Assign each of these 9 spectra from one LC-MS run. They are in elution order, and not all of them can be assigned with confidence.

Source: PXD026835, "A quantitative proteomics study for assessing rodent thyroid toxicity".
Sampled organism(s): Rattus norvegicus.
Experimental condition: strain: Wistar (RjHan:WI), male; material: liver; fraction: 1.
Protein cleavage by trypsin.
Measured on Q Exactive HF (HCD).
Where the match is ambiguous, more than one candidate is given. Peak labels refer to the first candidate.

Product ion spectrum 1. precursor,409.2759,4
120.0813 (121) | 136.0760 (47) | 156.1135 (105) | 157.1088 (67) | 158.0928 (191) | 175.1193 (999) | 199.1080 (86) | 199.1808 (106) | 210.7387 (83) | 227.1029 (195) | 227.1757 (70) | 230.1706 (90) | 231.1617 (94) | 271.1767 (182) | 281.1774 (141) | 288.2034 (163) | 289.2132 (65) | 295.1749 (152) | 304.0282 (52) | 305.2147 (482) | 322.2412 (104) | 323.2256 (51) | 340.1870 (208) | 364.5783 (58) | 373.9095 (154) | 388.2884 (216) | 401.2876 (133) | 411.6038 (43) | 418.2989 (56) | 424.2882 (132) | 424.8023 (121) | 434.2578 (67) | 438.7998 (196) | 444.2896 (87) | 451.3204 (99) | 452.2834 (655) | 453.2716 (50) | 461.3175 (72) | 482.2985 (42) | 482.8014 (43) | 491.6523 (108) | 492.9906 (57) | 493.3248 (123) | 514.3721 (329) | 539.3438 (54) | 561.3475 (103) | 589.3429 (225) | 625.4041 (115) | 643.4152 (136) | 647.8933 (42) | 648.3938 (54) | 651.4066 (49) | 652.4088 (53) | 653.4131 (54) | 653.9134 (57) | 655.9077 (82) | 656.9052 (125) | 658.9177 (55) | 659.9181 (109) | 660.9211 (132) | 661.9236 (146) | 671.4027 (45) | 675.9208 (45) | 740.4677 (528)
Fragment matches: [(175.12, "y1"), (288.20, "y2"), (401.29, "y3"), (514.37, "y4"), (643.42, "y5"), (740.47, "y6"), (461.32, "b1"), (231.16, "b1++"), (373.91, "b4+++"), (411.60, "b5+++"), (157.11, "y1-H2O"), (158.09, "y1-NH3"), (271.18, "y2-NH3"), (625.40, "y5-H2O"), (438.80, "b2-NH3++"), (340.19, "int. PEL"), (453.27, "int. PELI"), (305.21, "tag ion")]
Likeliest peptide: [TMTpro]-RK[TMTpro]PELILR at M+1 [0.50]; else [TMTpro]-RK[TMTpro]PEIILR at M+1 [0.50]

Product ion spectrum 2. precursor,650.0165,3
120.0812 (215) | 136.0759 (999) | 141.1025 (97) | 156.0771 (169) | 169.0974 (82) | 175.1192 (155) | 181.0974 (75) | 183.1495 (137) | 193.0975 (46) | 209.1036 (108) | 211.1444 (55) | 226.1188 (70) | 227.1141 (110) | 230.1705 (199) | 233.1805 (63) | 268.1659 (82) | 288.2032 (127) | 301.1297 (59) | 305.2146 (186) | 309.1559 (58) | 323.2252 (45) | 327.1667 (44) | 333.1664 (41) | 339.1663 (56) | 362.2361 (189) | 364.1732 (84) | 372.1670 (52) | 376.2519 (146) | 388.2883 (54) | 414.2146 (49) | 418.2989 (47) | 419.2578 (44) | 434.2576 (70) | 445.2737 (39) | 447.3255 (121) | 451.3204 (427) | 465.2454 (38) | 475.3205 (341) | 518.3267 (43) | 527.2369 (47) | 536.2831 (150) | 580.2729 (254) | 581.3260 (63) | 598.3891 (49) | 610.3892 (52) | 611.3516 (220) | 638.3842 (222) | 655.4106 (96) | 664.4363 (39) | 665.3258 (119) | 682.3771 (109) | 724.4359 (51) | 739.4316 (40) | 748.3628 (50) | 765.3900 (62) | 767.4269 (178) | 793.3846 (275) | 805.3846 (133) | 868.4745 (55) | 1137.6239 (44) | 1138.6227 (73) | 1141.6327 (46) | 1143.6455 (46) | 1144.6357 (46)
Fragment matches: [(451.32, "y1"), (611.35, "y2"), (724.44, "y3"), (376.25, "b1"), (536.28, "b2"), (665.33, "b3"), (793.38, "b4"), (1137.62, "y7-NH3"), (765.39, "a4"), (268.17, "int. PLG"), (136.08, "immonium Y"), (305.21, "tag ion"), (1138.62, "y7-NH3 iso1")]
Likeliest peptide: [TMTpro]-AC[Carbamidomethyl]EQPLGYIC[Carbamidomethyl]K[TMTpro] at M+1 [0.99]
Elemental formula: C73[13C]14H141N17[15N]4O24S2; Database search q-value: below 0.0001

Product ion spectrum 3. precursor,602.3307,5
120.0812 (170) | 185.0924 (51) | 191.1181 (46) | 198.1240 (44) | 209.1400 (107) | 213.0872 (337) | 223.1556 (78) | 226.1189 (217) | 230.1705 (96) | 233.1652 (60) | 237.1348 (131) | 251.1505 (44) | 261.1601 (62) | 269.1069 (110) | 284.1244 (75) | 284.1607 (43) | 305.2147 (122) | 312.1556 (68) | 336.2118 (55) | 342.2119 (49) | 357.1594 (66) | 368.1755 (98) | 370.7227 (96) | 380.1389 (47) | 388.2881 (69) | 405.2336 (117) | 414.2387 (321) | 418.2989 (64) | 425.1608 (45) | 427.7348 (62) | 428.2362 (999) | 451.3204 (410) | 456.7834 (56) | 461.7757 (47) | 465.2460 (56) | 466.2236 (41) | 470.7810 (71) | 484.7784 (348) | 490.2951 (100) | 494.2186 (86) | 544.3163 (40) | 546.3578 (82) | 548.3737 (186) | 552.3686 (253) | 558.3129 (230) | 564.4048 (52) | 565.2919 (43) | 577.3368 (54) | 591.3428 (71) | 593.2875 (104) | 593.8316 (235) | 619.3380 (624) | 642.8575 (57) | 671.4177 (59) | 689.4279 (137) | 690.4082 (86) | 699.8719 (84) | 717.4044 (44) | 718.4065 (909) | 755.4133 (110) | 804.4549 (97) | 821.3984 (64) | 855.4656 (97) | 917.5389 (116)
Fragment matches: [(451.32, "y1"), (552.37, "y2"), (689.43, "y3"), (804.45, "y4"), (917.54, "y5"), (577.34, "y7++"), (642.86, "y8++"), (755.41, "y10++"), (490.30, "b3"), (619.34, "b4"), (718.41, "b5"), (855.47, "b6"), (428.24, "b6++"), (484.78, "b7++"), (558.31, "b8++"), (593.83, "b9++"), (699.87, "b11++"), (671.42, "y3-H2O"), (336.21, "y3-H2O++"), (591.34, "a4"), (690.41, "a5"), (185.09, "int. PD-CO"), (198.12, "int. PQ-CO"), (209.14, "int. VH-CO"), (213.09, "int. PD"), (223.16, "int. HI-CO"), (226.12, "int. PQ"), (233.17, "int. IF-CO"), (237.13, "int. VH"), (251.15, "int. HI"), (261.16, "int. IF"), (269.11, "int. MH"), (284.12, "int. APD"), (312.16, "int. PDV"), (357.16, "int. PQM"), (368.18, "int. MHV"), (465.25, "int. HVID"), (494.22, "int. PQMH"), (593.29, "int. PQMHV"), (120.08, "immonium F"), (305.21, "tag ion")]
Likeliest peptide: [TMTpro]-GGAEVHIFAPDVPQMHVIDHTK[TMTpro] at M+1 [0.99]
Elemental formula: C123[13C]14H214N32[15N]4O37S; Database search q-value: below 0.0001

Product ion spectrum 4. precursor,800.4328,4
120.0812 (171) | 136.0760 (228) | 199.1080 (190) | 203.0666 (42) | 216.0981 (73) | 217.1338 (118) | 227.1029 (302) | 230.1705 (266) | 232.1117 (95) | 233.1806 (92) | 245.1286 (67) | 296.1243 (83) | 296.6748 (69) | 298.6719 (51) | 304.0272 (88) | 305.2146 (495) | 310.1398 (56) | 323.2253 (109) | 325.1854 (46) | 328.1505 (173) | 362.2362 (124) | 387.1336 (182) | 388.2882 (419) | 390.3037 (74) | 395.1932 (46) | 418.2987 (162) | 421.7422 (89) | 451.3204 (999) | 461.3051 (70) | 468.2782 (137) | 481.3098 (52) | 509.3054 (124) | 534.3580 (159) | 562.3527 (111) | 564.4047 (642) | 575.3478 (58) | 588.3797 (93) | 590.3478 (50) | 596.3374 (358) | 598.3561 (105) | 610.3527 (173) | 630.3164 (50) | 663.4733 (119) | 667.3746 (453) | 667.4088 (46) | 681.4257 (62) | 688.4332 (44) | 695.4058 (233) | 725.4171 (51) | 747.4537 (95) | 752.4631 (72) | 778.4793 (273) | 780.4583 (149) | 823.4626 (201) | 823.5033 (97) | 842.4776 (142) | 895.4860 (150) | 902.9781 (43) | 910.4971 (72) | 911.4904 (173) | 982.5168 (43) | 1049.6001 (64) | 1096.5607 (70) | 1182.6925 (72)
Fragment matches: [(451.32, "y1"), (564.40, "y2"), (663.47, "y3"), (823.50, "y4"), (1049.60, "y6"), (362.24, "b1"), (509.31, "b2"), (610.35, "b3"), (667.37, "b4"), (780.46, "b5"), (895.49, "b6"), (982.52, "b7"), (1096.56, "b8"), (481.31, "a2"), (752.46, "a5"), (310.14, "int. PET-H2O"), (328.15, "int. PET"), (387.13, "int. PEC[Carbamidomethyl]"), (725.42, "int. YEK[TMTpro]"), (120.08, "immonium F"), (136.08, "immonium Y"), (305.21, "tag ion")]
Likeliest peptide: [TMTpro]-GFTGIDSNYEK[TMTpro]PETPEC[Carbamidomethyl]VLK[TMTpro] at M+2 [0.99]
Elemental formula: C124[13C]21H229N27[15N]6O44S; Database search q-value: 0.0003

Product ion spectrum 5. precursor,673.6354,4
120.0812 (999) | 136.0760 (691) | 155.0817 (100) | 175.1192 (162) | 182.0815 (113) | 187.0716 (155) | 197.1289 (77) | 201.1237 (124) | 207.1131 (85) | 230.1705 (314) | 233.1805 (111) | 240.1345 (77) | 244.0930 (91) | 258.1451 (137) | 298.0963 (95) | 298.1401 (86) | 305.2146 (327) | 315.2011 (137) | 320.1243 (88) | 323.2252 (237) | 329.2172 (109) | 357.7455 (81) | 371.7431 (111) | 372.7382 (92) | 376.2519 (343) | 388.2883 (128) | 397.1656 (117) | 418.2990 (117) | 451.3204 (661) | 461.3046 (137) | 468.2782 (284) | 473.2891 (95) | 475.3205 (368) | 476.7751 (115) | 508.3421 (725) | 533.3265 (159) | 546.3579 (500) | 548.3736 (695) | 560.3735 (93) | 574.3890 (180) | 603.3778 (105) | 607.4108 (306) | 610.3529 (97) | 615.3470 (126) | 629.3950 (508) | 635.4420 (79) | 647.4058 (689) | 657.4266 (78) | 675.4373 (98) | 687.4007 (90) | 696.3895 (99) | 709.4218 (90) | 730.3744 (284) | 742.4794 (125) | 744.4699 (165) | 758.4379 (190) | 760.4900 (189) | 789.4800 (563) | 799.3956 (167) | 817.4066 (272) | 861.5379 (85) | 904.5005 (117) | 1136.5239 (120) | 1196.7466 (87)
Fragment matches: [(451.32, "y1"), (508.34, "y2"), (607.41, "y3"), (744.47, "y4"), (372.74, "y4++"), (904.50, "y5"), (376.25, "b1"), (475.32, "b2"), (546.36, "b3"), (647.41, "b4"), (760.49, "b5"), (629.40, "b4-H2O"), (742.48, "b5-H2O"), (240.13, "int. GLS-H2O"), (244.09, "int. GEG"), (258.15, "int. GLS"), (397.17, "int. VC[Carbamidomethyl]H"), (305.21, "tag ion")]
Likeliest peptide: [TMTpro]-AVATLQGEGLSVTGVVC[Carbamidomethyl]HVGK[TMTpro] at M+1 [0.99]
Elemental formula: C105[13C]14H202N28[15N]4O35S; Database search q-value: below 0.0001

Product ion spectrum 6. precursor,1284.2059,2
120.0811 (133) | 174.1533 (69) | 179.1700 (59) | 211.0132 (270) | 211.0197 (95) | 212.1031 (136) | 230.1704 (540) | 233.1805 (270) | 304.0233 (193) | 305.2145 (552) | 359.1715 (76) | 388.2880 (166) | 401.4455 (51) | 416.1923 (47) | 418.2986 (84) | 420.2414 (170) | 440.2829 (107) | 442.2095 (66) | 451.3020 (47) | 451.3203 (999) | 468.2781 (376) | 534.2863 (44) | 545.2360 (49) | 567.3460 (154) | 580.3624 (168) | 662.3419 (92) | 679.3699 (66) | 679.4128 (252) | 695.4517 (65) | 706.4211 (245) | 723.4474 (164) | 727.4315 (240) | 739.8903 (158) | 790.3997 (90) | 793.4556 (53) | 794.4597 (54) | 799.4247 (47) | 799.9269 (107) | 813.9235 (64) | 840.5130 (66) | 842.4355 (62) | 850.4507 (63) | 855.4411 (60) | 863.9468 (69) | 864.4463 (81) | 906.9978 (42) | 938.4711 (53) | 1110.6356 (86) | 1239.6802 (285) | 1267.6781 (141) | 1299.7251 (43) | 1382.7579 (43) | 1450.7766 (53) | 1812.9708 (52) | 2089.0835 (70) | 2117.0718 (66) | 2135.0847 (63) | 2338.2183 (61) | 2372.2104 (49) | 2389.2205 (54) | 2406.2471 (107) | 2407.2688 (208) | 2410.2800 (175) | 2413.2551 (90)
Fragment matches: [(451.32, "y1"), (580.36, "y2"), (727.43, "y3"), (840.51, "y4"), (1299.73, "y8"), (468.28, "b1"), (567.35, "b2"), (723.45, "b3"), (1267.68, "b9"), (739.89, "b11++"), (863.95, "b13++"), (706.42, "b3-NH3"), (855.44, "b13-NH3++"), (440.28, "a1"), (695.45, "a3"), (1239.68, "a9"), (212.10, "int. PGG"), (359.17, "int. PNF"), (416.19, "int. PGGGF"), (545.24, "int. PGGGFE"), (120.08, "immonium F"), (305.21, "tag ion"), (864.45, "b13++ iso1")]
Likeliest peptide: [TMTpro]-YVRPGGGFEPNFTLFEK[TMTpro] at M+1 [0.99]
Elemental formula: C109[13C]14H182N24[15N]4O31; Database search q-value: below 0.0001

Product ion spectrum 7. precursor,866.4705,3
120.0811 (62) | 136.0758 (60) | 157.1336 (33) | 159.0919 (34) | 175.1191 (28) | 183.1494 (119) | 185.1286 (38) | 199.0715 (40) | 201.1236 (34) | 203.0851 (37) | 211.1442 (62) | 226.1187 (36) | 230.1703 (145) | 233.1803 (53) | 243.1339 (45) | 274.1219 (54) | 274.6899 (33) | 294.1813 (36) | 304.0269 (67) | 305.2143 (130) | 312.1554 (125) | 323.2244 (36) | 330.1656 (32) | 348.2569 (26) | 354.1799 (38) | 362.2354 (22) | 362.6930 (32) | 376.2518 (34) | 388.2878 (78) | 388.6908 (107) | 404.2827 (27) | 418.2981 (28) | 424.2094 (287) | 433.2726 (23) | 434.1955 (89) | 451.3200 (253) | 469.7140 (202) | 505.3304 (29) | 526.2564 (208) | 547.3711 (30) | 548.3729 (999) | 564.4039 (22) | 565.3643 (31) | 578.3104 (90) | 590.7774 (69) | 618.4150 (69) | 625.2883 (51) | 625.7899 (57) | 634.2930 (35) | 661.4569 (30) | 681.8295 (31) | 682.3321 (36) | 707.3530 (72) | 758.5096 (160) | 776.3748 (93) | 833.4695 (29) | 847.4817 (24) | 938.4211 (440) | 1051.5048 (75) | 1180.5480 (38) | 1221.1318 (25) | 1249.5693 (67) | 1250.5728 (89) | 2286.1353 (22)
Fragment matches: [(451.32, "y1"), (548.37, "y2"), (274.69, "y2++"), (661.46, "y3"), (758.51, "y4"), (362.24, "b1"), (578.31, "b3"), (707.35, "b4"), (938.42, "b6"), (1051.50, "b7"), (1180.55, "b8"), (1249.57, "b9-H2O"), (157.13, "int. AI-CO"), (183.15, "int. IP-CO"), (185.13, "int. AI"), (201.12, "int. SI"), (203.09, "int. AM"), (211.14, "int. IP"), (243.13, "int. IE"), (274.12, "int. AMA"), (312.16, "int. IES-H2O"), (330.17, "int. IES"), (305.21, "tag ion"), (1250.57, "b9-H2O iso1")]
Likeliest peptide: [TMTpro]-GTDEC[Carbamidomethyl]AIESIAMAAIPIPK[TMTpro] at M+2 [0.90]
Elemental formula: C101[13C]14H193N23[15N]4O35S2; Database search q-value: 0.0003

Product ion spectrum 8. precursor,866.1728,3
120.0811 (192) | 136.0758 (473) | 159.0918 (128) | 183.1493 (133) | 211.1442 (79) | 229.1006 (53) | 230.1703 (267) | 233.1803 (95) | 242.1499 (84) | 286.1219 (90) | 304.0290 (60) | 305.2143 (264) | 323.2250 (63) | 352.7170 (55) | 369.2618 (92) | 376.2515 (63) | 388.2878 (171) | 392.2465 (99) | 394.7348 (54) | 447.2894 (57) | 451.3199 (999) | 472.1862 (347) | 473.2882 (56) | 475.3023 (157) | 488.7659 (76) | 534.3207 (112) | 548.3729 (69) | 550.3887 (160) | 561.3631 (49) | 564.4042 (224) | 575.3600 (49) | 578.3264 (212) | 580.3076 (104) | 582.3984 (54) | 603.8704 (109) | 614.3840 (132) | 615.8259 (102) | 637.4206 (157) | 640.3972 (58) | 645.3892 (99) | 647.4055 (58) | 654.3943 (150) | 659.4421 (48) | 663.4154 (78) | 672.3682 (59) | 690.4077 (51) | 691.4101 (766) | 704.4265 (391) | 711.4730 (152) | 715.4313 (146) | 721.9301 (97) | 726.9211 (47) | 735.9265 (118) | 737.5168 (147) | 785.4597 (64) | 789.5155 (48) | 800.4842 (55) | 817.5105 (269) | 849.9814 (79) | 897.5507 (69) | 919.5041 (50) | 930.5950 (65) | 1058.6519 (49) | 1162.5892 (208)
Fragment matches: [(451.32, "y1"), (564.40, "y2"), (711.47, "y3"), (897.55, "y4"), (737.52, "b1"), (369.26, "b1++"), (475.30, "b3++"), (575.36, "b5++"), (603.87, "b6++"), (654.39, "b7++"), (735.93, "b8++"), (785.46, "b9++"), (849.98, "b10++"), (645.39, "b7-H2O++"), (726.92, "b8-H2O++"), (120.08, "immonium F"), (136.08, "immonium Y"), (159.09, "immonium W"), (305.21, "tag ion")]
Likeliest peptide: [TMTpro]-K[TMTpro]PDSLGTYVEWFLK[TMTpro] at M+1 [0.99]
Elemental formula: C105[13C]21H194N20[15N]6O31; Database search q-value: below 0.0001

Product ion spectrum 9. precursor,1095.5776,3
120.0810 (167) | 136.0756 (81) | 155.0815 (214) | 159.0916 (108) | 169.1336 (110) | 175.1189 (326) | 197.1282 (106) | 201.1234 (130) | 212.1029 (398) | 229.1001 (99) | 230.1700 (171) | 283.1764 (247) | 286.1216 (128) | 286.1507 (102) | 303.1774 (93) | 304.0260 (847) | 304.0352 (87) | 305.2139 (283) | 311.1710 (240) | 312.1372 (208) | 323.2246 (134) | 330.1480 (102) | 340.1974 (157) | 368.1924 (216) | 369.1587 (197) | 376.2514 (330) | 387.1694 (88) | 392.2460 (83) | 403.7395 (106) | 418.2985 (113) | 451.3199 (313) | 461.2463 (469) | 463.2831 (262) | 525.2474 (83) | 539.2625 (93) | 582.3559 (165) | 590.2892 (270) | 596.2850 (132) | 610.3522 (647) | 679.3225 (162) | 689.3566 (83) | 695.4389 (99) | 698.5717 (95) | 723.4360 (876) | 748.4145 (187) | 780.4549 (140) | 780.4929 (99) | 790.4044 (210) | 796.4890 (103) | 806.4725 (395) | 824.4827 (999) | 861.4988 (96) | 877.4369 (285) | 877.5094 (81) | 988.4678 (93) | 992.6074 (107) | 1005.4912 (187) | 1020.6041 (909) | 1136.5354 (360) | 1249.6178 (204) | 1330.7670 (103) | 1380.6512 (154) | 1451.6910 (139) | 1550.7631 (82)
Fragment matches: [(175.12, "y1"), (303.18, "y2"), (461.25, "y4"), (590.29, "y5"), (689.36, "y6"), (790.40, "y7"), (877.44, "y8"), (1005.49, "y9"), (1136.54, "y10"), (1249.62, "y11"), (1380.65, "y12"), (1451.69, "y13"), (1550.76, "y14"), (376.25, "b1"), (463.28, "b2"), (610.35, "b3"), (723.44, "b4"), (824.48, "b5"), (1020.60, "b7"), (1330.77, "b11"), (286.15, "y2-NH3"), (988.47, "y9-NH3"), (806.47, "b5-H2O"), (582.36, "a3"), (695.44, "a4"), (796.49, "a5"), (992.61, "a7"), (155.08, "int. PG"), (169.13, "int. PV-CO"), (197.13, "int. PV"), (201.12, "int. TV"), (212.10, "int. PGG"), (311.17, "int. VPGG"), (368.19, "int. PGGVG"), (120.08, "immonium F"), (305.21, "tag ion")]
Likeliest peptide: [TMTpro]-ASFITPVPGGVGPM[Oxidation]TVAMLMQSTVESAQR at M+2 [0.90]
Elemental formula: C136[13C]7H237N35[15N]2O44S3; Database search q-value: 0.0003